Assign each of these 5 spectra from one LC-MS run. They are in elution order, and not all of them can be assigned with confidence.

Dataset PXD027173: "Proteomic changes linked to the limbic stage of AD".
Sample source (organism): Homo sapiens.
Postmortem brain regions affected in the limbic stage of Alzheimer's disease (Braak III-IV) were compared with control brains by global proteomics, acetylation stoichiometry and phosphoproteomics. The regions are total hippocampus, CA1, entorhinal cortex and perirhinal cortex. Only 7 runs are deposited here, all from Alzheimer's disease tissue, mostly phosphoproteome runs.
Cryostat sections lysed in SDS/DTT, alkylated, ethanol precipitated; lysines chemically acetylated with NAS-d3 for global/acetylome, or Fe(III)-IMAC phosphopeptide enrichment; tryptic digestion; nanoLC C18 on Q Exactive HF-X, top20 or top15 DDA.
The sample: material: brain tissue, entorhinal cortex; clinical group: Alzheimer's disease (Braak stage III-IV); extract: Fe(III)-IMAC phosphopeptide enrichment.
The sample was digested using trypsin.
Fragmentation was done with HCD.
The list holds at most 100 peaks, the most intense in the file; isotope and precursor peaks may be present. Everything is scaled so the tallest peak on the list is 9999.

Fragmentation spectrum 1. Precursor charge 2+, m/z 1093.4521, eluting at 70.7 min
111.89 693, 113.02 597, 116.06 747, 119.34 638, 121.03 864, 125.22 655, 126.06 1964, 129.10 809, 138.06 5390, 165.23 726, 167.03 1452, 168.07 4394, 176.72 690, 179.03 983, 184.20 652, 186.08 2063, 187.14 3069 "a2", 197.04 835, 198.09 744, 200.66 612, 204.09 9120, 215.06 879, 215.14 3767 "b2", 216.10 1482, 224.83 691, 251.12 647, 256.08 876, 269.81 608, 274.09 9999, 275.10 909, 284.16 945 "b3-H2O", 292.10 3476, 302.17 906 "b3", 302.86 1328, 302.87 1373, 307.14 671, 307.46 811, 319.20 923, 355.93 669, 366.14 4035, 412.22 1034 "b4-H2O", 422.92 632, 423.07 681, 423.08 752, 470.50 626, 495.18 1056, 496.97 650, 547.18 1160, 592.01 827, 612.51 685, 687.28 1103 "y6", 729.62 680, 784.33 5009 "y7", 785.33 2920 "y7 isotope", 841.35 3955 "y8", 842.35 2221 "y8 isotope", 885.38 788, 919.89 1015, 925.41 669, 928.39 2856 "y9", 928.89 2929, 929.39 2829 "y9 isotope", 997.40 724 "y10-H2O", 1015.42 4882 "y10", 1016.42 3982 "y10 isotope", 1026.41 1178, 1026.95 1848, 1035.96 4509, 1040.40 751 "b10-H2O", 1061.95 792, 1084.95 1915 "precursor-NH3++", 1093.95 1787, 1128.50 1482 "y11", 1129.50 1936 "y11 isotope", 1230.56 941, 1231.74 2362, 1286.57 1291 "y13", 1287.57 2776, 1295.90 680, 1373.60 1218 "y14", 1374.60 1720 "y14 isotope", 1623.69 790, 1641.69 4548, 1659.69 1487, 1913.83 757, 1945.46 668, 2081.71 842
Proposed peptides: {"TLSQS(+79.97)SESGTLSSGPPGHTM(+15.99)E": "50%", "TLSQSS(+79.97)ESGTLSSGPPGHTM(+15.99)E": "25%", "TLSQS(+79.97)SESGTLSSGPP(+15.99)GHTME": "20%"}

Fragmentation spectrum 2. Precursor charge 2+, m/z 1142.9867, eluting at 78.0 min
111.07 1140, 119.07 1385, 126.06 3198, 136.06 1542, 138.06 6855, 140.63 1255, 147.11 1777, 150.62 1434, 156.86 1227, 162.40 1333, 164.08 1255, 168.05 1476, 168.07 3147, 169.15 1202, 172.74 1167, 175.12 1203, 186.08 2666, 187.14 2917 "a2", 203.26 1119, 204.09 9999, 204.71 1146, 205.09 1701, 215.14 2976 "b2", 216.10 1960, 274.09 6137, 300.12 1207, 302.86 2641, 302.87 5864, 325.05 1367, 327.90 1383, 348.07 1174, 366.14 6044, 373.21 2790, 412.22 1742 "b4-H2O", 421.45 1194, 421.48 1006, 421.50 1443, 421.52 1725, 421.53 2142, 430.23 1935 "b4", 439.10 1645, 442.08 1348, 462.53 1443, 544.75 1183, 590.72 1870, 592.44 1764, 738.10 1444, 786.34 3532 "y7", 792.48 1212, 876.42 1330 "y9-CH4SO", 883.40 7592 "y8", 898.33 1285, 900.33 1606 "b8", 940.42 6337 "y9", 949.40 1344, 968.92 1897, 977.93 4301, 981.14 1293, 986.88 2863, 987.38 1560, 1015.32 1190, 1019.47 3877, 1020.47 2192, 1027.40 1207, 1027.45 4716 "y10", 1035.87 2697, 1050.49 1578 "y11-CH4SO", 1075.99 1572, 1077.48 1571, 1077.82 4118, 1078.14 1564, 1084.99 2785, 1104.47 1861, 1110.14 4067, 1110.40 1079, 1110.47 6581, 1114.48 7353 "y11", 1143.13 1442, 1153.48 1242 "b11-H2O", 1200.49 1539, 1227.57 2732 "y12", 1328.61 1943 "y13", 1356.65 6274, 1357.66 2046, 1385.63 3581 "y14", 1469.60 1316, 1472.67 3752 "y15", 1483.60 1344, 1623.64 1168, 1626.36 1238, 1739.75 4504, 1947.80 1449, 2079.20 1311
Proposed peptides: {"TLSQS(+79.97)SESGTLSSGPPGHTM(+15.99)EV": "55%", "TLSQS(+79.97)SESGTLSSGPP(+15.99)GHTMEV": "20%", "TLSQSS(+79.97)ESGTLSSGPPGHTM(+15.99)EV": "15%", "TLS(+79.97)QSSESGTLSSGPPGHTM(+15.99)EV": "5%"}

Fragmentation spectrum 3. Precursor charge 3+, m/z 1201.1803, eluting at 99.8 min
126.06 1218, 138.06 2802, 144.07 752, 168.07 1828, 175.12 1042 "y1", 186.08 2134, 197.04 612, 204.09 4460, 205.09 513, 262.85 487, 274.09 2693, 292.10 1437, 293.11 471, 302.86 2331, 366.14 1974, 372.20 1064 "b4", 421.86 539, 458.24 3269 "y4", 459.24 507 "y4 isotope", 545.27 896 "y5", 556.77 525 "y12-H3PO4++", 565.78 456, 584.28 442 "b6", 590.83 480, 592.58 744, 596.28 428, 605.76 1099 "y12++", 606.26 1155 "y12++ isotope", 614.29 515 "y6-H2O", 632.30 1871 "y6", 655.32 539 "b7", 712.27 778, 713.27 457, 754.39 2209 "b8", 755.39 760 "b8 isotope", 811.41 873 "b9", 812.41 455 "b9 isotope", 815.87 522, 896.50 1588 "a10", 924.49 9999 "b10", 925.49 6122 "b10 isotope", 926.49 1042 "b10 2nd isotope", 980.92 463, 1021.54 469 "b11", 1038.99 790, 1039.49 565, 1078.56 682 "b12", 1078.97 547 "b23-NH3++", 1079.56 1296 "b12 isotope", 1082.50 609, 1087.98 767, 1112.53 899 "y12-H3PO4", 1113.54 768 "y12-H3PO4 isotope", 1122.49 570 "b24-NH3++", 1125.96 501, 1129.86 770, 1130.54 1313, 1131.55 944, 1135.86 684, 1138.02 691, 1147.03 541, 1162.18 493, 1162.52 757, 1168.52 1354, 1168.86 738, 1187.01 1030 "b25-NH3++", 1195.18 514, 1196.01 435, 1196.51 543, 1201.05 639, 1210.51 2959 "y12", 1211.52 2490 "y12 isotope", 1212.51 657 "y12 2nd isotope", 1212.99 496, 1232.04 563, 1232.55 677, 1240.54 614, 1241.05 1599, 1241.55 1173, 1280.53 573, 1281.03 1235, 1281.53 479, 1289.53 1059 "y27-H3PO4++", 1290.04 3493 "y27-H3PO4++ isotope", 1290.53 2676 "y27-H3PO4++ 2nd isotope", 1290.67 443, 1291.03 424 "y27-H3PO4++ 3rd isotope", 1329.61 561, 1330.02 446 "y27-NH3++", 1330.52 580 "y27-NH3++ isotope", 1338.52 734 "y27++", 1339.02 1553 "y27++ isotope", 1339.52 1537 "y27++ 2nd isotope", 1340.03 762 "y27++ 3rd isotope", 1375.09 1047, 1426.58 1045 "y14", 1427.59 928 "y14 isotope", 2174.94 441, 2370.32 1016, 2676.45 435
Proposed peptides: {"SAGRPDAVGLPGPGGSEDTAS(+79.97)DVSEPSGS(+79.97)AVSSPGER isolated at M+2": "15%", "SAGRPDAVGLPGPGGSEDTAS(+79.97)DVSEPSGSAVS(+79.97)SPGER isolated at M+2": "15%", "SAGRPDAVGLPGPGGS(+79.97)EDTASDVSEPSGS(+79.97)AVSSPGER isolated at M+2": "10%", "SAGRPDAVGLPGPGGS(+79.97)EDTASDVSEPSGSAVS(+79.97)SPGER isolated at M+2": "10%"}

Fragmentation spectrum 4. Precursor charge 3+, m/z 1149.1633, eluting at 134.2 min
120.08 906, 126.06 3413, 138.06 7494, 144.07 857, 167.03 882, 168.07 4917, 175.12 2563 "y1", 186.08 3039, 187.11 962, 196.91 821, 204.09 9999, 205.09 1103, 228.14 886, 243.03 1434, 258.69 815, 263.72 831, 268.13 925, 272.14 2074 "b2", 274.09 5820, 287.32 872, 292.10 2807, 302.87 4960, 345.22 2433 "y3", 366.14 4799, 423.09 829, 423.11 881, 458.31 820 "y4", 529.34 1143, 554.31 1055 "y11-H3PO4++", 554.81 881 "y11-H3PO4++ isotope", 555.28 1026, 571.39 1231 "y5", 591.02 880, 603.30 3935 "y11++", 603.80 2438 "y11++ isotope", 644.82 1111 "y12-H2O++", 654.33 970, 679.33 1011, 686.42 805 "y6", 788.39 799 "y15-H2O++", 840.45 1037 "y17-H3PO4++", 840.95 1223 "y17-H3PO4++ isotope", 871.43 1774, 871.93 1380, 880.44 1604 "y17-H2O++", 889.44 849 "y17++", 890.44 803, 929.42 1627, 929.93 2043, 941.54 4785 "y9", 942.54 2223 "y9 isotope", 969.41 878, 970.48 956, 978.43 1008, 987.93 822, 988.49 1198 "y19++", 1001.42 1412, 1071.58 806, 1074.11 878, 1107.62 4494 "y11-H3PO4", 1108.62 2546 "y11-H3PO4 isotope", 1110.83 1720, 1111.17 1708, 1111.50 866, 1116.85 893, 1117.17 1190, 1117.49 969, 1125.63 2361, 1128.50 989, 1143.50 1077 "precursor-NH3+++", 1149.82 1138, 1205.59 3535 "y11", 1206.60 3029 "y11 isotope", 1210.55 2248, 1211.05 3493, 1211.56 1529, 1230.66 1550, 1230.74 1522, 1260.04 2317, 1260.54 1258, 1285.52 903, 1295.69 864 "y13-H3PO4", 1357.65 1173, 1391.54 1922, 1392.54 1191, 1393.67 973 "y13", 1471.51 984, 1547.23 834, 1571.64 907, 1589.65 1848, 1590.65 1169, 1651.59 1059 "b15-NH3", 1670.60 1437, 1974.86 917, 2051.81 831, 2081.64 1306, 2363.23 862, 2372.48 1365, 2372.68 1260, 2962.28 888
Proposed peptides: {"RDPS(+79.97)SNDIN(+0.98)GGM(+15.99)EPTPSTVSTPS(+79.97)PSADLLGLR": "70%", "RDPS(+79.97)SN(+0.98)DINGGM(+15.99)EPTPSTVSTPS(+79.97)PSADLLGLR": "10%"}

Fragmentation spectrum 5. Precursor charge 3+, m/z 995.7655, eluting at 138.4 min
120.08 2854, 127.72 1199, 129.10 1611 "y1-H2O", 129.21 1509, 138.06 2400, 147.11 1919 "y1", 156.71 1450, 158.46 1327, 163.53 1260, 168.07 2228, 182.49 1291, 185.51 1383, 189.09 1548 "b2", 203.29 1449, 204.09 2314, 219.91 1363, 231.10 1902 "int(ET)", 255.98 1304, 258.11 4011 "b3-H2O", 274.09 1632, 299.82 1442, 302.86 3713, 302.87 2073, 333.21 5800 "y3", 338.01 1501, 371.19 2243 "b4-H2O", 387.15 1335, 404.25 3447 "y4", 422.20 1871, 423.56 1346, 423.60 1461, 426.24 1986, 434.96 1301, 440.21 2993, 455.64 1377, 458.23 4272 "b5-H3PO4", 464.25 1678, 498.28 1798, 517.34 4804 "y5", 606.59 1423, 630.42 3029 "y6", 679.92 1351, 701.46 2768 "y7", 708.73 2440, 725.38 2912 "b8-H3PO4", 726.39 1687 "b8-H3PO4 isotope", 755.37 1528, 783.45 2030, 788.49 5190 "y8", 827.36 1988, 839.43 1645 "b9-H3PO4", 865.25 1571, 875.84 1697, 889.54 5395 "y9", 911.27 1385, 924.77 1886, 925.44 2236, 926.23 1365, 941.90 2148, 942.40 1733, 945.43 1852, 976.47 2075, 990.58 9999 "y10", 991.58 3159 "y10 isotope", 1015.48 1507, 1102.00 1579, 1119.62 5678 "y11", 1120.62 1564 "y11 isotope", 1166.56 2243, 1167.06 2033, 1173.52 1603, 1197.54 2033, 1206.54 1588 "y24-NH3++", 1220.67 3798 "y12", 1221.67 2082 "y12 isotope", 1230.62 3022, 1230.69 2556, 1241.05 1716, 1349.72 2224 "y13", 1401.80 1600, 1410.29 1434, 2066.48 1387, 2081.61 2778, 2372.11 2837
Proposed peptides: {"TSSLS(+79.97)PGLNTS(+79.97)NGDGSETETTSAILASVK isolated at M+1": "30%", "TSS(+79.97)LSPGLNTS(+79.97)NGDGSETETTSAILASVK isolated at M+1": "15%", "TSSLS(+79.97)PGLNT(+79.97)SNGDGSETETTSAILASVK isolated at M+1": "10%", "TSSLS(+79.97)PGLNTSNGDGS(+79.97)ETETTSAILASVK isolated at M+1": "10%"}